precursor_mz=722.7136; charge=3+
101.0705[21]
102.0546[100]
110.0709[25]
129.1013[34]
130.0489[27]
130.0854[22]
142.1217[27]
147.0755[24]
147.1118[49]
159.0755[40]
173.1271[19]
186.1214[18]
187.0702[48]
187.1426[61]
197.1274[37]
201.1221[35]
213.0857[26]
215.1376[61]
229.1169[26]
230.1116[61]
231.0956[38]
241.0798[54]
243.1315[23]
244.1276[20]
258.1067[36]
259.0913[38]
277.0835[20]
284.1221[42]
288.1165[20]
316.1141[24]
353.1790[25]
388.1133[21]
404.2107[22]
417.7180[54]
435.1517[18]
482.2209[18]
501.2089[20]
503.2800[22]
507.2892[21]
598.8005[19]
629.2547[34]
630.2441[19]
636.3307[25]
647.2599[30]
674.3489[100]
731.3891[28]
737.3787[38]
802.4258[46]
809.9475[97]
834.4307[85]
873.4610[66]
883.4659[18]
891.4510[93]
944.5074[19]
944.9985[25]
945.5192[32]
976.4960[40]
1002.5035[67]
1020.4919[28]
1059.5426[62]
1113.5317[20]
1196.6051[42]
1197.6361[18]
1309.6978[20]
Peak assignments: y1 (147.1118) | y6 (674.3489) | y11 (1059.5426) | y12 (1196.6051) | y12^2 (598.8005) | y16^2 (809.9475) | y17^2 (883.4659) | y19^2 (976.4960) | b2 (215.1376) | y1-H2O (129.1013) | y1-NH3 (130.0854) | b2-H2O (197.1274) | a2 (187.1426) | PAD internal (284.1221) | TGE internal (288.1165) | TGEM(ox) internal (435.1517) | imm(E) (102.0546) | imm(H) (110.0709)
Candidate sequences:
1. LTGEM(ox)PLVLHGGTGIPADMIK (90%)
Mods: oxidation on M5 | Theoretical neutral mass: 2165.1224 Da | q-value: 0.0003 | From protein: Fructose-bisphosphate aldolase (fba_4, A0ABZ0U9V9)

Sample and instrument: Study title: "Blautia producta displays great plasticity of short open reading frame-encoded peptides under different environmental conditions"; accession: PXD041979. Sample from Blautia producta ATCC 27340 = DSM 2950. Recorded for this sample: strain: DSM 2950; genome: CP039126; material: cells; time: exponential phase; medium: YCFA; extract: low-molecular-weight fraction, basic depletion (ACN/TEAB). Digestion was done with trypsin. Fragmentation technique: HCD.